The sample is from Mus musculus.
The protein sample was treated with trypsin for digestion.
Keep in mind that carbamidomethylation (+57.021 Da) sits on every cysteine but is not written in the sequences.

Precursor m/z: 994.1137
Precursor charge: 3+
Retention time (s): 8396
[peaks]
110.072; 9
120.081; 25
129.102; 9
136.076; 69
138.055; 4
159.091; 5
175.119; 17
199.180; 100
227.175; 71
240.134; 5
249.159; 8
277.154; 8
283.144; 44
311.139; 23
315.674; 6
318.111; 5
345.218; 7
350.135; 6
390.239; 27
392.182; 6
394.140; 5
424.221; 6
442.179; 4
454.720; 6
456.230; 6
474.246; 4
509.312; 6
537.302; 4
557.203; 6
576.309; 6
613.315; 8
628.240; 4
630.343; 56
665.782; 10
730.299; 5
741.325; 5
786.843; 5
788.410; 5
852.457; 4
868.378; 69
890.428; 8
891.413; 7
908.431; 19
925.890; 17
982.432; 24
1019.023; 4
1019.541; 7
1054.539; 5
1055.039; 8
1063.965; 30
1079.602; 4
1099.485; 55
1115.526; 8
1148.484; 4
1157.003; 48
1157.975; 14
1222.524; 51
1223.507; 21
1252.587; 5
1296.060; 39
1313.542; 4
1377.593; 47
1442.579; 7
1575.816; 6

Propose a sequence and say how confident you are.
1. LIYFMDAYLDYIEFCDYDGQNRR (prob. 0.99)

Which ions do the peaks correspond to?
F immonium 120.08, Y immonium 136.08, y1 175.12, a2 199.18, b2 227.18, IY-CO internal 249.16, IY internal 277.15, YF-CO internal 283.14, YF internal 311.14, y5++ 315.67, MDA internal 318.11, DAY internal 350.14, b3 390.24, YLD internal 392.18, FMD internal 394.14, IYF internal 424.22, YFM internal 442.18, y7++ 454.72, GQNR internal 456.23, a4 509.31, b4 537.30, YFMD internal 557.20, y5-NH3 613.32, y5 630.34, y10++ 665.78, y11++ 730.30, y12++ 786.84, y13++ 868.38, y7-H2O 890.43, y7-NH3 891.41, y7 908.43, y14++ 925.89, y15++ 982.43, y16++ 1063.97, y17++ 1099.49, y18-NH3++ 1148.48, y18++ 1157.00, y19++ 1222.52, y20++ 1296.06, y10-NH3 1313.54, y21++ 1377.59, y11-NH3 1442.58